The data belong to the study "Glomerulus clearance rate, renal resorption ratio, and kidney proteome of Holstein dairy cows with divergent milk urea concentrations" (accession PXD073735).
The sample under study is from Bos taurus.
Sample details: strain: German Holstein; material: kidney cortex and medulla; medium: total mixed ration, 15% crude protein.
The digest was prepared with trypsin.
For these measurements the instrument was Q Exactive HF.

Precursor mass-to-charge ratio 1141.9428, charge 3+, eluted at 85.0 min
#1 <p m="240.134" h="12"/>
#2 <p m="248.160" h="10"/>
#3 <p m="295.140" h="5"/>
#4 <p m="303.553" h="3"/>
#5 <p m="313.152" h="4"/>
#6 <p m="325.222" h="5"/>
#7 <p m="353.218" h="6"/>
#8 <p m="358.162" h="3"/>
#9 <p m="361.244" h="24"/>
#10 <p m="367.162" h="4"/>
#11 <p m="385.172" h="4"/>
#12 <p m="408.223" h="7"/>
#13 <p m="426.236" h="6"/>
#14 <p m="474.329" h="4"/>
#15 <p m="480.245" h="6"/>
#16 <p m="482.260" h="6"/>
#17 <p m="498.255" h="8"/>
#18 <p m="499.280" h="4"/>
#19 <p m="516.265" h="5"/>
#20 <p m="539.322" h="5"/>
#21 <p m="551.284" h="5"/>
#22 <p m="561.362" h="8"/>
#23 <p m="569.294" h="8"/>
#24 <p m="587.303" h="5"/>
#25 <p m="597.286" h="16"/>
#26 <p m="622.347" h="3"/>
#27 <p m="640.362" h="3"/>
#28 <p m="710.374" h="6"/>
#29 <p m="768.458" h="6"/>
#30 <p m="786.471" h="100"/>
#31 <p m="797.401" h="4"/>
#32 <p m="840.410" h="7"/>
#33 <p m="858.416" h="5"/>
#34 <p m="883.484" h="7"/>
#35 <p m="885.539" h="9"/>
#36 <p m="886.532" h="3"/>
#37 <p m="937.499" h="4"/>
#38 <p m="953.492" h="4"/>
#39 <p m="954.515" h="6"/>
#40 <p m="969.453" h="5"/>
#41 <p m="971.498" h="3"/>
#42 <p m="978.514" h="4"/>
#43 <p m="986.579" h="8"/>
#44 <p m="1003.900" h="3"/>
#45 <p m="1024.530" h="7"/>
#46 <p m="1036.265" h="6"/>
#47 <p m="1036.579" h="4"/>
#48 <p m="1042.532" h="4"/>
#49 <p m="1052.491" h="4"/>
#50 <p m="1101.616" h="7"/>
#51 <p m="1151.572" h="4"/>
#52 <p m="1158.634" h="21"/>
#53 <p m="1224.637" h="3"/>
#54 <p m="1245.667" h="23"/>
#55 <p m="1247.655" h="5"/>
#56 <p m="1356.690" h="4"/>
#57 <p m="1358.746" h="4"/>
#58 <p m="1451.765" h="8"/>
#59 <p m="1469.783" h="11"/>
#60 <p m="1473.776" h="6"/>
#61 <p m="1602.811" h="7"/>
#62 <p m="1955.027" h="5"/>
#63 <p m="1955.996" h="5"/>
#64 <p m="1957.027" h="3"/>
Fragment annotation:
240.134: int PAA
248.160: y2
295.140: int PQS-H2O
313.152: int PQS
353.218: int LPAA
358.162: int IED
361.244: y3
385.172: b4-H2O
426.236: int TVPQ
474.329: y4
482.260: int PAAIE
498.255: b5-H2O
516.265: b5
561.362: y5
569.294: b6-H2O
587.303: b6
597.286: int PAAIED
640.362: int PQSILT
768.458: y7-H2O
786.471: y7
840.410: b9-H2O
858.416: b9
885.539: y8
953.492: b10-H2O
971.498: b10
986.579: y9
1024.530: b11-H2O
1042.532: b11
1101.616: y10
1158.634: y11
1224.637: b13-H2O
1245.667: y12
1356.690: b14
1358.746: y13
1451.765: b15-H2O
1469.783: b15
1473.776: y14
1602.811: y15
1955.027: y19
Leading candidate: EATTLAN(deam)GVLASLNLPAAIEDLSGDTVPQSILTK
Estimated probability: 0.95
Not ruled out: none
Modified residues: deamidation on N7; Theoretical neutral mass: 3422.8032 Da; Precursor mass error: +1.0 ppm; Backbone bonds with an ion: 20 of 33; Protein match: Programmed cell death 6-interacting protein (PDCD6IP, E1BKM4)